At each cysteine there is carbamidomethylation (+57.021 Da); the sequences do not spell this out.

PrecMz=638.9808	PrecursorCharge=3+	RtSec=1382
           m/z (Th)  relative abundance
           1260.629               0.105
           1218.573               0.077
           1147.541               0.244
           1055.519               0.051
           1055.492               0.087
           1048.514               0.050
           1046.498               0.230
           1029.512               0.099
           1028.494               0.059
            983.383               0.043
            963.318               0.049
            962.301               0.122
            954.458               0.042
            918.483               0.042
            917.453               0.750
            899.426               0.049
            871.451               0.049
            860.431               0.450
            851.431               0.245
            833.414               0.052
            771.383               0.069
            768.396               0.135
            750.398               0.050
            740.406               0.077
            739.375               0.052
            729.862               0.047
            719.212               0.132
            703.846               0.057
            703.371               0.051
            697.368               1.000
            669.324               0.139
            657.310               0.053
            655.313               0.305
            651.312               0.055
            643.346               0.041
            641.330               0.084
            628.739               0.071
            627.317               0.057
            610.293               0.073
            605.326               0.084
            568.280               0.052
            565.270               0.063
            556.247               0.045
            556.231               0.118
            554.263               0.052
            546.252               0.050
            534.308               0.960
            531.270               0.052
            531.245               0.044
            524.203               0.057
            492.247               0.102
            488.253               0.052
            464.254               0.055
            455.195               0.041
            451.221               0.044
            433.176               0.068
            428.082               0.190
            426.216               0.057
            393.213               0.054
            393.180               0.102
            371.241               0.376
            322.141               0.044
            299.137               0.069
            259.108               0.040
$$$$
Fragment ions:
m/z 322.141: int(TGY)
m/z 371.241: y3
m/z 393.180: int(TGYA)
m/z 455.195: int(GYAY)
m/z 464.254: a5
m/z 492.247: b5
m/z 534.308: y4
m/z 565.270: y9-H2O++
m/z 627.317: a6
m/z 655.313: b6
m/z 697.368: y5
m/z 768.396: b7
m/z 851.431: b8-H2O
m/z 860.431: y6
m/z 899.426: y15-H2O++
m/z 917.453: y7
m/z 1028.494: y8-H2O
m/z 1046.498: y8
m/z 1147.541: y9
m/z 1218.573: b11
m/z 1260.629: y10
Peptide: VTGYAYLTEGYYYPVR 0.99
Precursor mass error: +0.3 ppm; Explained intensity: 66%; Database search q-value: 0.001

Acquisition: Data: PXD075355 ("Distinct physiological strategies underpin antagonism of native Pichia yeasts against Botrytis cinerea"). Species in the dataset: Pichia kudriavzevii and Pichia kluyveri. Sample conditions: material: cells from culture; treatment: mono-culture. Digestion: trypsin. Recorded on timsTOF Pro.